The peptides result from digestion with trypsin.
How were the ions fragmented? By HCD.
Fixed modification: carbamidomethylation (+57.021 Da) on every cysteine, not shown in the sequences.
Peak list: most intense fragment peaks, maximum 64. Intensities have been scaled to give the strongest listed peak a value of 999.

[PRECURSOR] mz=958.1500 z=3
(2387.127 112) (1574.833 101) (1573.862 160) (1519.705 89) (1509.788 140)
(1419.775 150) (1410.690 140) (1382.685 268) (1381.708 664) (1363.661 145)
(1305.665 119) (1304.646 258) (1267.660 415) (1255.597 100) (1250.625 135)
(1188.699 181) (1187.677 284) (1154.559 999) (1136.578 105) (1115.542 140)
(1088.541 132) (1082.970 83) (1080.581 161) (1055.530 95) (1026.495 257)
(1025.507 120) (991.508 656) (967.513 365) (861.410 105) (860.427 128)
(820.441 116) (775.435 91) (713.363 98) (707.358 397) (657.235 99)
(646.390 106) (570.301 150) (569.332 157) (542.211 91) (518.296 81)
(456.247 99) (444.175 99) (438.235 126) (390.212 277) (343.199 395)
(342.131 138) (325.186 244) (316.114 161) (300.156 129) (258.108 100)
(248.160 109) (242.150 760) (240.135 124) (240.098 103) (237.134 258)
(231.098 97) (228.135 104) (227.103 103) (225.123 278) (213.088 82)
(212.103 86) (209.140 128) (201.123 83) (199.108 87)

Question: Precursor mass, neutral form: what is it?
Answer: A neutral mass of 2871.428 Da follows from (m/z − 1.00728) × 3.

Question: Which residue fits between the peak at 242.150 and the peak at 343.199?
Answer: A gap of 101.049 fits threonine (T), residue mass 101.048.

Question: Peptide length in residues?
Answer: 23 amino acid residues.

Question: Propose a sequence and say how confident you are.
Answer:
1. LQTMKEELDFQKNIYSEELRETK (confidence 99%)

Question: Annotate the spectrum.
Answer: 248.16 y2 | 646.39 y5 | 775.44 y6 | 991.51 y8 | 1154.56 y9 | 1267.66 y10 | 1381.71 y11 | 1509.79 y12 | 242.15 b2 | 343.20 b3 | 860.43 b7 | 1088.54 b9 | 1363.66 b11 | 1136.58 y9-18 | 1250.63 y10-17 | 225.12 b2-17 | 325.19 b3-18 | 713.36 b6-18 | 1304.65 b21-17^2 | 213.09 int ET-18 | 228.14 int NI | 231.10 int ET

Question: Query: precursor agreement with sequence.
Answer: The m/z calculates to 958.1514, so the error is -1.5 ppm.

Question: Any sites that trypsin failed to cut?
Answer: 3, after K5, K12 and R20.